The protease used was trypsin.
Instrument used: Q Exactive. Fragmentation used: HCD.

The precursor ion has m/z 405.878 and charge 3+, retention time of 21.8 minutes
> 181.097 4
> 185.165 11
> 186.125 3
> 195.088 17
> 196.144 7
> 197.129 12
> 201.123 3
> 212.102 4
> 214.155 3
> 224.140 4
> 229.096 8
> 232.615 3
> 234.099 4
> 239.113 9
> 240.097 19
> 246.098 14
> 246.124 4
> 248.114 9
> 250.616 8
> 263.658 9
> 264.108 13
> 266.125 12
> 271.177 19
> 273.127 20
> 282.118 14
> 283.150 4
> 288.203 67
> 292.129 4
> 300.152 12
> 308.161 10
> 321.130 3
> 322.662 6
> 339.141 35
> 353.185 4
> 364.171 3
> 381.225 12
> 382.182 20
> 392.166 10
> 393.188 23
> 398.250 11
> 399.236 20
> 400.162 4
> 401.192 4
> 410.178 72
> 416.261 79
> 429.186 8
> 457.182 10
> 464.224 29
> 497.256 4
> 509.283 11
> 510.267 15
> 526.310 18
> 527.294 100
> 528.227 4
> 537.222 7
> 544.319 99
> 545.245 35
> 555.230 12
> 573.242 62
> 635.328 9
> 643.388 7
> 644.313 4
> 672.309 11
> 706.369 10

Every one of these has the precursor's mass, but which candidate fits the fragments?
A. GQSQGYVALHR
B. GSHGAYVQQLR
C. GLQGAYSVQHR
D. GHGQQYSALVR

GSHGAYVQQLR, labeled B.

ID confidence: firm, 99%
Labelled peaks:
195.088	HG internal
264.108	b3-18
266.125	HGA internal
271.177	y2-17
282.118	b3
288.203	y2
292.129	GAY internal
321.130	b4-18
339.141	b4
382.182	a5
392.166	b5-18
398.250	y3-18
399.236	y3-17
410.178	b5
416.261	y3
429.186	HGAY internal
526.310	y4-18
527.294	y4-17
544.319	y4
545.245	a6
555.230	b6-18
573.242	b6
643.388	y5
644.313	a7
672.309	b7